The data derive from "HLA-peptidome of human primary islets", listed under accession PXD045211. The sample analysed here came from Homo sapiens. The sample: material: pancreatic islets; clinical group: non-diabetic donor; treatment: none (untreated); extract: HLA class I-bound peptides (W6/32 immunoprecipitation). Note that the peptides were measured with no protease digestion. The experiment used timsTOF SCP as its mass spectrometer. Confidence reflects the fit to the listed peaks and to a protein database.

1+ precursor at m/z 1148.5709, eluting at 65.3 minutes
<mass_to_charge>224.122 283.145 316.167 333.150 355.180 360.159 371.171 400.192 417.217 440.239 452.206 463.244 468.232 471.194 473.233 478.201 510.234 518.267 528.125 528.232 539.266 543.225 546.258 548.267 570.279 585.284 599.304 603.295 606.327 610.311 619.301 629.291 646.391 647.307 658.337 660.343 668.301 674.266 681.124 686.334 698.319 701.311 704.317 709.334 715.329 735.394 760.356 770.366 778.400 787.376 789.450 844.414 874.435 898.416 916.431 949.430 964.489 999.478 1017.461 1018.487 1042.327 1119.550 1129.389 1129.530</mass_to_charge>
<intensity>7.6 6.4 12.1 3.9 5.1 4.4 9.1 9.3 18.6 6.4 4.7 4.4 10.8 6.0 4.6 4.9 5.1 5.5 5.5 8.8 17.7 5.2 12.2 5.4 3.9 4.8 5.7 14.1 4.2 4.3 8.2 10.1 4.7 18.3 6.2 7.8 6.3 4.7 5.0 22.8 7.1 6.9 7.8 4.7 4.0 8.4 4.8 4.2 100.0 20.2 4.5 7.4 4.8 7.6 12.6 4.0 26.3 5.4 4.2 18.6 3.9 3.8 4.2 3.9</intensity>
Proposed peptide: SPWPAFTETI
Estimated confidence: very strong
Molecular formula: C55H77N11O16 | Precursor mass error: +7.5 ppm | Share of listed intensity explained: 57% | Protein: Methionine-R-sulfoxide reductase B1 (MSRB1, Q9NZV6) | Position in protein: 41-50 | Protein's organism: Homo sapiens | Residues the ladder does not order: S1-P2
Fragment assignments: int PAF 316.167 | int WPA 355.180 | b3 371.171 | int PAFT 417.217 | a4 440.239 | y4 463.244 | b4 468.232 | b5 539.266 | int PAFTE 546.258 | int PWPAF 599.304 | y5 610.311 | int PAFTET 647.307 | a6 658.337 | b6-H2O 668.301 | b6 686.334 | y7 778.400 | b7 787.376 | b8-H2O 898.416 | b8 916.431 | y8 964.489 | b9-H2O 999.478 | b9 1017.461